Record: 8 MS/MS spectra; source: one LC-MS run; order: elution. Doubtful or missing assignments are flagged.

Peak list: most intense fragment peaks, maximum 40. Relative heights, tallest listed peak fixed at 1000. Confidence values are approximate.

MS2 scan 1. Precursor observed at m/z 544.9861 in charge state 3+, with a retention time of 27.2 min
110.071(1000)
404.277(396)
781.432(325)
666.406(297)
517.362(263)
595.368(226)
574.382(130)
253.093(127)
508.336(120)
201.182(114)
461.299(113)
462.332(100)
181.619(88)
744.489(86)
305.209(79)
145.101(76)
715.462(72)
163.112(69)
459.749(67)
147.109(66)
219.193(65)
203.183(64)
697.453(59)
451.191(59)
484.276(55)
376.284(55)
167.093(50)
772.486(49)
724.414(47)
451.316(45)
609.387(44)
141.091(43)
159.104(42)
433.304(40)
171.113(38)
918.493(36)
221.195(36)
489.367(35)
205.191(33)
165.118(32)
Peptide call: no reliable match
Neutral mass: 1631.936 Da

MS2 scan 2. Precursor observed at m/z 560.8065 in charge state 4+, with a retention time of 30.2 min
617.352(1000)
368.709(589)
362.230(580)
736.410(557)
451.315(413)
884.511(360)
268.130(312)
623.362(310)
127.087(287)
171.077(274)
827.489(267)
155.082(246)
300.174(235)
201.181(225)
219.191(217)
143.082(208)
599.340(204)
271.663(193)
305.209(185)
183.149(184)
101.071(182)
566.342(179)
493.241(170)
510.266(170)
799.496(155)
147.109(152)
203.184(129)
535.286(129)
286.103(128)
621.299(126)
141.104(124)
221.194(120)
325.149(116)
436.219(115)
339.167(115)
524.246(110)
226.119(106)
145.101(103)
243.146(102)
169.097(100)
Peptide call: [iTRAQ8plex]-GPTGPIGPP[Oxidation]GPAGQP[Oxidation]GDK[iTRAQ8plex]
Posterior probability: 0.30
Neutral mass: 2239.197 Da
Identified fragments: 101.071 = immonium Q | 127.087 = internal GP-28 | 143.082 = internal P[Oxidation]G-28 | 155.082 = internal GP | 169.097 = internal PA | 171.077 = internal P[Oxidation]G | 226.119 = internal GPA | 268.130 = internal GPP[Oxidation] | 286.103 = internal P[Oxidation]GD | 305.209 = tag ion | 325.149 = internal GPP[Oxidation]G | 339.167 = internal P[Oxidation]GPA | 362.230 = b1 | 368.709 = y4^2 | 436.219 = internal PP[Oxidation]GPA | 451.315 = y1 | 493.241 = internal PP[Oxidation]GPAG | 524.246 = internal P[Oxidation]GPAGQ | 535.286 = internal PIGPP[Oxidation]G | 566.342 = y2 | 599.340 = b4-18 | 617.352 = b4 | 623.362 = y3 | 736.410 = y4 | 799.496 = a6 | 827.489 = b6 | 884.511 = b7

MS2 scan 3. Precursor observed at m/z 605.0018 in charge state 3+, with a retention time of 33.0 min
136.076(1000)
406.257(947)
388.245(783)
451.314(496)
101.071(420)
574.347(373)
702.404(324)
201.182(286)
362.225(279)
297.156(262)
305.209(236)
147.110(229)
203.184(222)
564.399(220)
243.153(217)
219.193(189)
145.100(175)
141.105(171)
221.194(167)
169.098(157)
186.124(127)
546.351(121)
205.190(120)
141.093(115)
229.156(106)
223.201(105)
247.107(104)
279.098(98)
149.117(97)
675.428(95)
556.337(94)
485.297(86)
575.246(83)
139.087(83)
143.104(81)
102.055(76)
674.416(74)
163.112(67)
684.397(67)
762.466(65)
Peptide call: [iTRAQ8plex]-TPAQYDAS[Dehydrated]ELK[iTRAQ8plex]
Posterior probability: 0.45
Other candidates: [iTRAQ8plex]-TPAQYDASE[Dehydrated]LK[iTRAQ8plex] - 0.35; [iTRAQ8plex]-TPAQYD[Dehydrated]ASELK[iTRAQ8plex] - 0.05
The peaks do not settle the modification site.
Neutral mass: 1811.984 Da
Identified fragments (best match): 101.071 = immonium Q | 102.055 = immonium E | 136.076 = immonium Y | 169.098 = internal PA | 279.098 = internal YD | 297.156 = internal PAQ | 305.209 = tag ion | 406.257 = b1 | 451.314 = y1 | 485.297 = b2-18 | 546.351 = a3 | 556.337 = b3-18 | 564.399 = y2 | 574.347 = b3 | 575.246 = internal PAQYD | 675.428 = y3-18 | 684.397 = b4-18 | 702.404 = b4 | 762.466 = y4

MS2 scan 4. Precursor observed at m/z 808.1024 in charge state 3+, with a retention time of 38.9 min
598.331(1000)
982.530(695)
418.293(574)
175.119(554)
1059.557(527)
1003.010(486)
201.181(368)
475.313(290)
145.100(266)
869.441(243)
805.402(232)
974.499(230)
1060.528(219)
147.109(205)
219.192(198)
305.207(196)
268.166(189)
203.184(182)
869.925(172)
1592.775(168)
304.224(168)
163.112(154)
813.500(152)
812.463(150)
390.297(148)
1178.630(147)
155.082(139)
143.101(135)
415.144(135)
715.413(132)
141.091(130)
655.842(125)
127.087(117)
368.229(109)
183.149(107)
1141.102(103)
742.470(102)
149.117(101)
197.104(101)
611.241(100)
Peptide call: [iTRAQ8plex]-LGPLGAP[Oxidation]GEDGRP[Oxidation]GPP[Oxidation]GSIGIR
Posterior probability: 0.70
Neutral mass: 2421.285 Da
Identified fragments: 127.087 = internal GP-28 | 155.082 = internal GP | 175.119 = y1 | 268.166 = internal GPL | 390.297 = a1 | 415.144 = internal P[Oxidation]GED | 418.293 = b1 | 475.313 = b2 | 598.331 = y12^2 | 655.842 = y13^2 | 715.413 = y7 | 742.470 = b5 | 805.402 = y16^2 | 812.463 = y8 | 813.500 = b6 | 869.441 = y18^2 | 974.499 = y20^2 | 982.530 = y10 | 1003.010 = y21^2 | 1059.557 = b20-17^2 | 1178.630 = y12-17 | 1592.775 = y16-17

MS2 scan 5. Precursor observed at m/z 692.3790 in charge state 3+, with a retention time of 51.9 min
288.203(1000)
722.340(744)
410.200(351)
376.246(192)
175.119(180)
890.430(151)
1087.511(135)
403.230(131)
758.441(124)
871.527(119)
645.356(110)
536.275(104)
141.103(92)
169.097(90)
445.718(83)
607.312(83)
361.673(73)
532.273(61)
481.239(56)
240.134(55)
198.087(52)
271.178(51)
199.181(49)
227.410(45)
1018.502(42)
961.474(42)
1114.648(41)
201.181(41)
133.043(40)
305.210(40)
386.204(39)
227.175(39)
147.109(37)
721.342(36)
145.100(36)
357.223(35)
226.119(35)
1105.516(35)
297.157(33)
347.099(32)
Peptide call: [iTRAQ8plex]-AC[Carbamidomethyl]ADPAAGSVILLEN[Deamidated]LR
Posterior probability: 0.90
Monoisotopic mass: 2074.1035 Da
Error: +5.6 ppm
Taxon: Capra hircus
Neutral mass: 2074.115 Da
Identified fragments: 133.043 = immonium C(cam) | 141.103 = internal PA-28 | 169.097 = internal PA | 175.119 = y1 | 199.181 = internal IL-28 | 227.175 = internal IL | 240.134 = internal PAA | 271.178 = y2-17 | 288.203 = y2 | 297.157 = internal PAAG | 305.210 = tag ion | 347.099 = internal C[Carbamidomethyl]AD | 376.246 = b1 | 386.204 = y3-17 | 403.230 = y3 | 532.273 = y4 | 536.275 = b2 | 607.312 = b3 | 645.356 = y5 | 722.340 = b4 | 758.441 = y6 | 871.527 = y7 | 890.430 = b6 | 961.474 = b7 | 1018.502 = b8 | 1087.511 = b9-18 | 1105.516 = b9 | 1114.648 = y10

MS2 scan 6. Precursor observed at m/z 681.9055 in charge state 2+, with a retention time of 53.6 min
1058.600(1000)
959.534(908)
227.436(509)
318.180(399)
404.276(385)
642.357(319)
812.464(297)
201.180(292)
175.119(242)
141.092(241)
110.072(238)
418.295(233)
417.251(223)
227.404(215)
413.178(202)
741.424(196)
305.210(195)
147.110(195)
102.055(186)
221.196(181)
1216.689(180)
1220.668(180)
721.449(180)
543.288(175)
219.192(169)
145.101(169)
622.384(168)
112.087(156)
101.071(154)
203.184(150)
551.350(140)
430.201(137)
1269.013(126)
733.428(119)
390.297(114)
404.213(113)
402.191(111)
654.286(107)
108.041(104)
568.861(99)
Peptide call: [iTRAQ8plex]-VFAVVIT[Dehydrated]DGR
Posterior probability: 0.55
Other candidates: [iTRAQ8plex]-VFAVVITD[Dehydrated]GR - 0.30
The peaks do not settle the modification site.
Taxon: Capra hircus
Neutral mass: 1361.796 Da
Identified fragments (best match): 112.087 = immonium R-17 | 175.119 = y1 | 305.210 = tag ion | 318.180 = internal FAV | 404.276 = b1 | 413.178 = y4-17 | 417.251 = internal FAVV | 430.201 = y4 | 543.288 = y5 | 551.350 = b2 | 622.384 = b3 | 642.357 = y6 | 721.449 = b4 | 741.424 = y7 | 812.464 = y8 | 959.534 = y9

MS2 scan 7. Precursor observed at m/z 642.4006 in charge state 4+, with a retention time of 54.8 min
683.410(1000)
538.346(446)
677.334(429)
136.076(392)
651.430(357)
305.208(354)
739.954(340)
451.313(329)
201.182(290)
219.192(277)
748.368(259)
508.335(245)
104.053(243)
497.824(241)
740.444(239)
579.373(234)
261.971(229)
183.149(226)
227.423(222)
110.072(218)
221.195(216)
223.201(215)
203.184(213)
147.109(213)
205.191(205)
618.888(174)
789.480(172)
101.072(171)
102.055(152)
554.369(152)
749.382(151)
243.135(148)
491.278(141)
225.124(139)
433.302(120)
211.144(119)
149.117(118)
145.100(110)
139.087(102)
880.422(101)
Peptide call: [iTRAQ8plex]-KK[iTRAQ8plex]ELEEIVQPIISK[iTRAQ8plex]
Posterior probability: 0.75
Other candidates: K[iTRAQ8plex]K[iTRAQ8plex]ELEEIVQPIISK[iTRAQ8plex] - 0.25
The peaks do not settle the modification site.
Taxon: Capra hircus
Neutral mass: 2565.573 Da
Identified fragments (best match): 101.072 = immonium Q | 102.055 = immonium E | 305.208 = tag ion | 433.302 = b1 | 451.313 = y1 | 497.824 = b3^2 | 538.346 = y2 | 554.369 = b4^2 | 618.888 = b5^2 | 651.430 = y3 | 683.410 = b6^2 | 739.954 = b7^2 | 789.480 = b8^2

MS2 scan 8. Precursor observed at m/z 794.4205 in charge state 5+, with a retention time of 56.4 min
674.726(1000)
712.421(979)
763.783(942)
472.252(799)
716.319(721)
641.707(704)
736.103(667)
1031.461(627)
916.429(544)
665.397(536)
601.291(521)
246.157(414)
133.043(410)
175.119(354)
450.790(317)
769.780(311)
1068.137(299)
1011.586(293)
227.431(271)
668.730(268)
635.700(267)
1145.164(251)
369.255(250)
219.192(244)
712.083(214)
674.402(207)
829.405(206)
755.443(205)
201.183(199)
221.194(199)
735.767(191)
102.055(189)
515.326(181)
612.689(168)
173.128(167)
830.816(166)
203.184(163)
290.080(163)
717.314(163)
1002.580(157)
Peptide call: [iTRAQ8plex]-K[iTRAQ8plex]YPNK[iTRAQ8plex]YESVIATLC[Carbamidomethyl]ENLDSLDEPEAR with an M+1 precursor
Posterior probability: 0.90
Other candidates: [iTRAQ8plex]-K[iTRAQ8plex]YPNK[iTRAQ8plex]YESVIATLC[Carbamidomethyl]EN[Deamidated]LDSLDEPEAR - 0.05
The 1 Da shift has two readings: isotope or deamidation.
Monoisotopic mass: 3966.0813 Da
Neutral mass: 3967.066 Da (M+1 peak)
Identified fragments (best match): 102.055 = immonium E | 133.043 = immonium C(cam) | 175.119 = y1 | 246.157 = y2 | 290.080 = internal C[Carbamidomethyl]E | 369.255 = b1^2 | 450.790 = b2^2 | 472.252 = y4 | 515.326 = b5^3 | 601.291 = y5 | 612.689 = b7^3 | 641.707 = b8^3 | 674.726 = b9^3 | 712.421 = b10^3 | 716.319 = y6 | 736.103 = b11^3 | 769.780 = b12^3 | 829.405 = y7 | 916.429 = y8 | 1002.580 = b9-18^2 | 1011.586 = b9^2 | 1031.461 = y9 | 1068.137 = b10^2 | 1145.164 = b12-18^2

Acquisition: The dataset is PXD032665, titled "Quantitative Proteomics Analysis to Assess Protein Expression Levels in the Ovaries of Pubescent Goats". Species: Capra hircus. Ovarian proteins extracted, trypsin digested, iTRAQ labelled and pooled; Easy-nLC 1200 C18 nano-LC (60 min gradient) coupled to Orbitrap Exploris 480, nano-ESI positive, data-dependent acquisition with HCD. Experimental condition: strain: Anhui white goat; material: ovary; itraq mix: prepubertal and pubertal ovaries. The protease here was trypsin.